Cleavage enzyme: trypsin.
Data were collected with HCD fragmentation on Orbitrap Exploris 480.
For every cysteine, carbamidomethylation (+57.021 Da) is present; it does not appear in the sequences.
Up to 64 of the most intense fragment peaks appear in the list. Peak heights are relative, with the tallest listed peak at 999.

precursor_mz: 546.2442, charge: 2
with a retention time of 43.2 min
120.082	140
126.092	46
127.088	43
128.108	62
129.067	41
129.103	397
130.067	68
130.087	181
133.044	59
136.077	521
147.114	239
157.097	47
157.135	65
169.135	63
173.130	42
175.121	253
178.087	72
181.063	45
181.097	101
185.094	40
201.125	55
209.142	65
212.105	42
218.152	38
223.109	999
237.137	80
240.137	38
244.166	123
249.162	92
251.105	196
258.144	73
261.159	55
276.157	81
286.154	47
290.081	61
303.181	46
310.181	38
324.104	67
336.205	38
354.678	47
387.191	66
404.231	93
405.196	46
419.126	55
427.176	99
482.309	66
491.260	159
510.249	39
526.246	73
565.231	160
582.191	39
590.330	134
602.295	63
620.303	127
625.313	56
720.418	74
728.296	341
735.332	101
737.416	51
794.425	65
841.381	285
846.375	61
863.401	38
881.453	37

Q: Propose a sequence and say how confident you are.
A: SYIYCEEK (99%)

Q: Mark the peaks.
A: 129.103 y1-H2O, 130.087 y1-NH3, 133.044 imm. C(cam), 136.077 imm. Y, 147.114 y1, 223.109 a2, 251.105 b2, 258.144 y2-H2O, 276.157 y2, 290.081 int CE, 324.104 int YC, 387.191 y3-H2O, 419.126 int CEE, 565.231 y4, 582.191 int YCEE, 728.296 y5, 841.381 y6